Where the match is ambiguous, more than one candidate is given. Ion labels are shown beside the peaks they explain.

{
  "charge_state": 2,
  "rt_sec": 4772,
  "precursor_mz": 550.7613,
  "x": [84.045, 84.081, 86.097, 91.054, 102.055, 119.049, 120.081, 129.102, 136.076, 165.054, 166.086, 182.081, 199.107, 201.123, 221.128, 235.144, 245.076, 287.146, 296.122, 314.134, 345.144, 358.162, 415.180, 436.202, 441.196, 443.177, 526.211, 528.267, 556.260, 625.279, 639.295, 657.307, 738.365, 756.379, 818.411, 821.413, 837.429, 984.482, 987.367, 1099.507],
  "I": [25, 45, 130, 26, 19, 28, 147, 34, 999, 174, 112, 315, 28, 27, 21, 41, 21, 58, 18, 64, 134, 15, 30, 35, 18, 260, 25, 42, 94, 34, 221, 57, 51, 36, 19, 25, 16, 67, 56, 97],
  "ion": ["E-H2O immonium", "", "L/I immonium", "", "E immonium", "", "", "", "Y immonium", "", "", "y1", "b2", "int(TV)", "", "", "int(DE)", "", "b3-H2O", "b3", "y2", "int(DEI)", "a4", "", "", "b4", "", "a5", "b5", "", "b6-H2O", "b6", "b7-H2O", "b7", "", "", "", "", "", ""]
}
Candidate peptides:
- PTDEITVYY (99%)
Calculated mass: 1099.5074 Da; Backbone bonds with an ion: 7 of 8; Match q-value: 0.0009; Protein: Isoleucine--tRNA ligase, cytoplasmic (IARS1, P41252); Taxon: Homo sapiens; Neutral mass: 1099.508 Da; Stretches of unproven order: P1-T2

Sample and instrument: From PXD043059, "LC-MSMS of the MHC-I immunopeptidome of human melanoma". The sample was prepared from Homo sapiens. Conditions of this sample: extract: MHC class I immunoprecipitated peptides. The experiment did not involve protease digestion of the sample. Data were collected on orbitrap.